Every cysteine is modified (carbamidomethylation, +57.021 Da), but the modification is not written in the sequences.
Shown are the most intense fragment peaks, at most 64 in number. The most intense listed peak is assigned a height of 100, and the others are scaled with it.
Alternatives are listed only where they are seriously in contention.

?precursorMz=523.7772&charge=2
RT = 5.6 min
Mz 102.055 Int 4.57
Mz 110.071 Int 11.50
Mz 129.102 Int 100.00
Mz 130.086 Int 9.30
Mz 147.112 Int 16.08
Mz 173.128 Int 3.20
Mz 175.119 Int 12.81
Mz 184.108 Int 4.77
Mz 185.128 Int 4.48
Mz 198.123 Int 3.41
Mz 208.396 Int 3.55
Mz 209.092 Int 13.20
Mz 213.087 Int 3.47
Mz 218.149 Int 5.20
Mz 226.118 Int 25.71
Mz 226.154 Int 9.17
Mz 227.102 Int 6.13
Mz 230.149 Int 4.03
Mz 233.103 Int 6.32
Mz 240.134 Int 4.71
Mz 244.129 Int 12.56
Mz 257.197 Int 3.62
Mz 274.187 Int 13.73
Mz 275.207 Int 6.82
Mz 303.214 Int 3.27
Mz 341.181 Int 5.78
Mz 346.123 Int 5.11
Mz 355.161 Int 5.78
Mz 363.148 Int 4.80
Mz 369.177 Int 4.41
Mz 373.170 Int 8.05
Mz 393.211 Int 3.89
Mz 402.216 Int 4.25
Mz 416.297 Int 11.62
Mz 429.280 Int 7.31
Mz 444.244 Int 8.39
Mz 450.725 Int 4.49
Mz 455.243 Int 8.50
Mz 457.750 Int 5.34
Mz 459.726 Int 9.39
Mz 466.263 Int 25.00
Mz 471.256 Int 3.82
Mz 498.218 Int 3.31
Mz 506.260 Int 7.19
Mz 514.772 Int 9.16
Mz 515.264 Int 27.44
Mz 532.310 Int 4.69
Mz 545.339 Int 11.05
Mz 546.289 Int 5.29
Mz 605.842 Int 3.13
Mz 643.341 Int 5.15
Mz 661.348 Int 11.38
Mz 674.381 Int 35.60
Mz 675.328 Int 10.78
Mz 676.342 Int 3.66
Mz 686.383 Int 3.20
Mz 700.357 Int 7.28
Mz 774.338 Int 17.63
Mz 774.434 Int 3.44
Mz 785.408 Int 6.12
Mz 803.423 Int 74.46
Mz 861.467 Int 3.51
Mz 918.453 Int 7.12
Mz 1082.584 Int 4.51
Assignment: DKEEEIRK - very high, 99%
Modified residues: none
Formula: C43H75N13O17
Calculated mass: 1045.5404 Da
Error: -0.5 ppm
Share of listed intensity explained: 60%
Bonds covered: 7 of 7
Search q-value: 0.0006
Observed mass: 1045.540 Da
What each peak is: {"102.06": "imm(E)", "129.10": "y1-H2O", "130.09": "y1-NH3", "147.11": "y1", "226.12": "b2-H2O", "227.10": "b2-NH3", "244.13": "b2", "303.21": "y2", "355.16": "b3-H2O", "373.17": "b3", "393.21": "y6-H2O 2+", "402.22": "y6 2+", "416.30": "y3", "450.73": "b7 2+", "457.75": "y7-NH3 2+", "466.26": "y7 2+", "514.77": "precursor-H2O 2+", "515.26": "precursor-NH3 2+", "545.34": "y4", "674.38": "y5", "785.41": "y6-H2O", "803.42": "y6"}

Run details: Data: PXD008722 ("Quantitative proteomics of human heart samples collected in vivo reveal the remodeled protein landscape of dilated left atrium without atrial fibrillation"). Biological source: Homo sapiens. The sample: material: right atrium biopsy; clinical group: mitral valve regurgitation; fraction: 3. Proteins were proteolysed with trypsin. Spectra from Q Exactive, fragmentation method HCD.